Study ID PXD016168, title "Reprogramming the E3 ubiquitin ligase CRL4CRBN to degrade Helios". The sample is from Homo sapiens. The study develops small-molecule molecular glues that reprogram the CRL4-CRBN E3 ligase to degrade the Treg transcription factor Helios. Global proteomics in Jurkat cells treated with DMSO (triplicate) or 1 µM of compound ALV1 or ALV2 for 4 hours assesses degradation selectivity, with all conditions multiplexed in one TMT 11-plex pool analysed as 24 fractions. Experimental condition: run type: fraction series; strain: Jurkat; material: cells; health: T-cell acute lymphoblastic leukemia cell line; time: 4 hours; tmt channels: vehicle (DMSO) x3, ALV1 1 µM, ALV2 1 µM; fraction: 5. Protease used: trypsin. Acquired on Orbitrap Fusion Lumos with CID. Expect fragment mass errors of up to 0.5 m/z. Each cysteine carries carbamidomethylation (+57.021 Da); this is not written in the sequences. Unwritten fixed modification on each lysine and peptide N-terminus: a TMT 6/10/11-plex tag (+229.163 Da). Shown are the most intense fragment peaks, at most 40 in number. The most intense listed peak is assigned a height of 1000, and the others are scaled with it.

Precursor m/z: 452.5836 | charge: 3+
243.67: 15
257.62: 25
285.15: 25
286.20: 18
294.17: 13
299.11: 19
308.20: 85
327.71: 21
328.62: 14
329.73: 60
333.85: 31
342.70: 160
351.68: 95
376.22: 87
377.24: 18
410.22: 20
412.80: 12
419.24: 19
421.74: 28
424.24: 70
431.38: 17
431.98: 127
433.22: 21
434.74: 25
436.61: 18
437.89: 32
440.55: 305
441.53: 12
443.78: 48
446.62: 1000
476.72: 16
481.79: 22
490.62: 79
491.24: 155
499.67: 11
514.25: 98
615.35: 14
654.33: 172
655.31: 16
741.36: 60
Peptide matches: {"FHTSYDK": "99%"}
Monoisotopic mass: 1354.7287 Da
Intensity explained: 67%
Backbone bonds with an ion: 5 of 6
Protein: Phosphatidylinositol 5-phosphate 4-kinase type-2 alpha (PIP4K2A, P48426)
Annotation:
243.67: 15 ?
257.62: 25 b2++
285.15: 25 ?
286.20: 18 ?
294.17: 13 ?
299.11: 19 ?
308.20: 85 b3++
327.71: 21 y3++
328.62: 14 ?
329.73: 60 ?
333.85: 31 ?
342.70: 160 b4-H2O++
351.68: 95 b4++
376.22: 87 y1
377.24: 18 ?
410.22: 20 ?
412.80: 12 ?
419.24: 19 ?
421.74: 28 y5++
424.24: 70 b5-H2O++
431.38: 17 ?
431.98: 127 ?
433.22: 21 ?
434.74: 25 ?
436.61: 18 ?
437.89: 32 ?
440.55: 305 ?
441.53: 12 ?
443.78: 48 ?
446.62: 1000 precursor-H2O+++
476.72: 16 ?
481.79: 22 ?
490.62: 79 ?
491.24: 155 y2
499.67: 11 ?
514.25: 98 b2
615.35: 14 ?
654.33: 172 y3
655.31: 16 y3 iso1
741.36: 60 y4